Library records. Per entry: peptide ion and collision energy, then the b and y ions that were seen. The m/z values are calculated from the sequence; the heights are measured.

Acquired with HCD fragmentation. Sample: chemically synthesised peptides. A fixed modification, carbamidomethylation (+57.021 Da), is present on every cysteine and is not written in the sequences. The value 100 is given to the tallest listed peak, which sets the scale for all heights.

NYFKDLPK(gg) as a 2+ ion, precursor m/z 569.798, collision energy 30
261.16 [19%] "y1"
278.11 [15%] "b2"
358.21 [100%] "y2"
391.20 [2%] "b6(2+)"
425.18 [9%] "b3"
471.29 [7%] "y3"
512.78 [23%] "y7(2+)"
586.32 [1%] "y4"
668.30 [16%] "b5"
714.41 [10%] "y5"
781.39 [27%] "b6"
861.48 [32%] "y6"
878.44 [4%] "b7"
1024.55 [4%] "y7"

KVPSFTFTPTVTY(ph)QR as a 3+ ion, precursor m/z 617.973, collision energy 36
175.12 [20%] "y1"
228.17 [10%] "b2"
280.17 [6%] "b5(2+)"
303.18 [10%] "y2"
324.13 [7%] "y4(2+)"
472.72 [33%] "y7(2+)"
546.21 [25%] "y3"
559.32 [7%] "b5"
647.25 [100%] "y4"
660.37 [18%] "b6"
746.32 [72%] "y5"
807.44 [15%] "b7"
847.37 [60%] "y6"
908.49 [11%] "b8"
944.42 [89%] "y7"
1045.47 [4%] "y8"
1106.59 [2%] "b10"

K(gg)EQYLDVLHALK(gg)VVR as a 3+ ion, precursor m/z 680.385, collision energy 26
175.12 [17%] "y1"
372.19 [29%] "b2"
373.26 [6%] "y3"
468.79 [44%] "y7(2+)"
500.25 [18%] "b3"
525.33 [12%] "y8(2+)"
574.87 [38%] "y9(2+)"
615.39 [14%] "y4"
620.82 [30%] "b9(2+)"
632.38 [20%] "y10(2+)"
656.34 [24%] "b10(2+)"
663.31 [10%] "b4"
688.92 [24%] "y11(2+)"
712.88 [9%] "b11(2+)"
728.48 [25%] "y5"
770.45 [45%] "y12(2+)"
776.39 [6%] "b5"
799.51 [49%] "y6"
833.95 [6%] "b12(2+)"
834.48 [100%] "y13(2+)"
891.42 [23%] "b6"
899.00 [41%] "y14(2+)"
933.02 [6%] "b14(2+)"
936.57 [31%] "y7"
990.49 [20%] "b7"
1049.66 [6%] "y8"
1103.57 [24%] "b8"

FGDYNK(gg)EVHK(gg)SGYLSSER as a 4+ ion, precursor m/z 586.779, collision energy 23
175.12 [3%] "y1"
205.10 [9%] "b2"
239.62 [6%] "y4(2+)"
296.16 [11%] "y5(2+)"
304.16 [3%] "y2"
320.12 [7%] "b3"
377.69 [2%] "y6(2+)"
391.19 [20%] "y3"
459.57 [3%] "y11(3+)"
478.23 [100%] "y4"
530.91 [7%] "b12(3+)"
534.24 [2%] "b8(2+)"
570.79 [5%] "y9(2+)"
583.30 [6%] "y13(3+)"
585.27 [31%] "b13(3+)"
591.31 [30%] "y5"
621.31 [6%] "y14(3+)"
622.96 [68%] "b14(3+)"
639.32 [9%] "y10(2+)"
651.97 [11%] "b15(3+)"
675.66 [14%] "y15(3+)"
688.85 [5%] "y11(2+)"
714.01 [33%] "y16(3+)"
733.01 [55%] "y17(3+)"
754.37 [4%] "y6"
767.36 [3%] "b11(2+)"
795.87 [6%] "b12(2+)"
811.39 [3%] "y7"
874.44 [3%] "y13(2+)"
877.40 [23%] "b13(2+)"
933.94 [8%] "b14(2+)"
968.41 [3%] "b7"